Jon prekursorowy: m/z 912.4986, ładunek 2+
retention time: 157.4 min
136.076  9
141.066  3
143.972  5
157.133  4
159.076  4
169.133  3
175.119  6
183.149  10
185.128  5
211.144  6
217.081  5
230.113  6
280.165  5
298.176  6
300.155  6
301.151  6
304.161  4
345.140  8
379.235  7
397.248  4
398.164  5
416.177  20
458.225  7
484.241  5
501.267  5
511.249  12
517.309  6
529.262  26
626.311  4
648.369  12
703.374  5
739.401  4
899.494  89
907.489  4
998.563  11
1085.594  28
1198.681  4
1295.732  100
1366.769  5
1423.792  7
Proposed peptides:
* ALDTGAPISVPVGEATLGR | 99%
Mods: none | Elemental formula: C79H134N22O27 | Theoretical neutral mass: 1822.9789 Da | Precursor neutral mass: 1822.983 Da | Cleavage: one end was not made by the enzyme
Fragment assignments: internal TG-H2O = 141.066, a2 = 157.133, internal TG = 159.076, y1 = 175.119, internal PI-CO = 183.149, b2 = 185.128, internal PI = 211.144, internal DT = 217.081, internal TGA = 230.113, internal PIS-H2O = 280.165, internal PIS = 298.176, b3 = 300.155, internal DTGA = 345.140, internal PISV = 397.248, b5 = 458.225, a6 = 501.267, b6-H2O = 511.249, y5 = 517.309, b6 = 529.262, b7 = 626.311, y13 2+ = 648.369, y7 = 703.374, b8 = 739.401, y9 = 899.494, b10-H2O = 907.489, y10 = 998.563, y11 = 1085.594, y12 = 1198.681, y13 = 1295.732, y14 = 1366.769, y15 = 1423.792

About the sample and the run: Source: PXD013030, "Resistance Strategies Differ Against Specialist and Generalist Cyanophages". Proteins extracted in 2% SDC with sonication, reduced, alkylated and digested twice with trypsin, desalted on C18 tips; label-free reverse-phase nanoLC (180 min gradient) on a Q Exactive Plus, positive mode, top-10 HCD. Sample conditions: organism: Synechococcus; treatment: cyanophage infection. Cleaved with trypsin. The spectra were recorded with HCD fragmentation.